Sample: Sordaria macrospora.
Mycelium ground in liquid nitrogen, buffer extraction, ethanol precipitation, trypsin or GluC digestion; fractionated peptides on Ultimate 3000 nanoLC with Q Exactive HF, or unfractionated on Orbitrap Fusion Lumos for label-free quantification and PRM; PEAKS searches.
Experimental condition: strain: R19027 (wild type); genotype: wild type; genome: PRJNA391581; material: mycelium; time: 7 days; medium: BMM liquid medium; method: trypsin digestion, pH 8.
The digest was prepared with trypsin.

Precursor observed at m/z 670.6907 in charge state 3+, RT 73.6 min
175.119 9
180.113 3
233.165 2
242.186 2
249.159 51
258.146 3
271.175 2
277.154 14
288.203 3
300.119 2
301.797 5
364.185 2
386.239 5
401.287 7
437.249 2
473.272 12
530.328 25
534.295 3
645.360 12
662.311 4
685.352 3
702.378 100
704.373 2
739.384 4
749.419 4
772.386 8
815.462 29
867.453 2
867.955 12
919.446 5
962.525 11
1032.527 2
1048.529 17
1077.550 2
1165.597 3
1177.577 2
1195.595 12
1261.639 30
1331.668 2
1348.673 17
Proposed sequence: YLSGLKSPSDFLGDELLR
Confidence: very strong, 99%
Precursor error: +1.6 ppm | Share of listed intensity explained: 85% | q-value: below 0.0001 | Source protein: Hemerythrin-like domain-containing protein (SMACR_01557, A0A8S8ZWT3) | Position in protein: 158-175 | Protein's organism: Sordaria macrospora | Neutral mass: 2009.050 Da | Order not shown by the fragments: Y1-L2, G4-L5, P8-S9
Labelled peaks: 175.119 y1+ | 242.186 LK internal | 249.159 a2+ | 258.146 LSG internal | 271.175 y2-NH3+ | 277.154 b2+ | 288.203 y2+ | 300.119 PSD internal | 364.185 b3+ | 386.239 SGLK internal | 401.287 y3+ | 530.328 y4+ | 534.295 b5+ | 645.360 y5+ | 685.352 y6-NH3+ | 702.378 y6+ | 749.419 b7+ | 815.462 y7+ | 867.453 y16++ | 962.525 y8+ | 1048.529 b10+ | 1077.550 y9+ | 1177.577 b11-H2O+ | 1195.595 b11+ | 1261.639 y11+ | 1348.673 y12+